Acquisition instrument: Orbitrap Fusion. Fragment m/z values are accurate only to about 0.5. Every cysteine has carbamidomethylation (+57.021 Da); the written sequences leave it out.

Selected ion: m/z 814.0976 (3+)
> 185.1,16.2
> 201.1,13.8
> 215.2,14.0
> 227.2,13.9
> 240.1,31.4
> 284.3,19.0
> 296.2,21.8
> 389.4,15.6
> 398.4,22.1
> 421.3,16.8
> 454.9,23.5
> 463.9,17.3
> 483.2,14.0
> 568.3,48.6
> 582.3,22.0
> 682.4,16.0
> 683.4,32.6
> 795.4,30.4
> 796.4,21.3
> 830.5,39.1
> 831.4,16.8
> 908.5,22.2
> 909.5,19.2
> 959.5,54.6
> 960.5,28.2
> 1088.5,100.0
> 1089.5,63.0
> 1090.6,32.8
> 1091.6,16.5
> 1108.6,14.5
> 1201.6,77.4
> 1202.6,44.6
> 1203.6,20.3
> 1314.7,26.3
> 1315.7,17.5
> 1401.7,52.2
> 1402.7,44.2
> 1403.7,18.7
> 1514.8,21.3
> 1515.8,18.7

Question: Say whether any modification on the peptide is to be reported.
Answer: Yes, it is modified: a heavy SILAC label on R20.

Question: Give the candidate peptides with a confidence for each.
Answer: QQENVTLLLSLLEEFDFHVR(+10) (99%)

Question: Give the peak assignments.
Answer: y1 at 185.1, b2-NH3 at 240.1, y2 at 284.3, y3 at 421.3, b8(2+) at 463.9, b4-NH3 at 483.2, y4 at 568.3, b5-NH3 at 582.3, b6-H2O at 682.4, y5 at 683.4, b7-H2O at 795.4, y6 at 830.5, y6 isotope at 831.4, b8-H2O at 908.5, y7 at 959.5, y7 isotope at 960.5, y8 at 1088.5, y8 isotope at 1089.5, b10-H2O at 1108.6, y9 at 1201.6, y9 isotope at 1202.6, y10 at 1314.7, y10 isotope at 1315.7, y11 at 1401.7, y11 isotope at 1402.7, y12 at 1514.8, y12 isotope at 1515.8

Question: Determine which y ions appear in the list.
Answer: y1, y2, y3, y4, y5, y6, y7, y8, y9, y10, y11 and y12.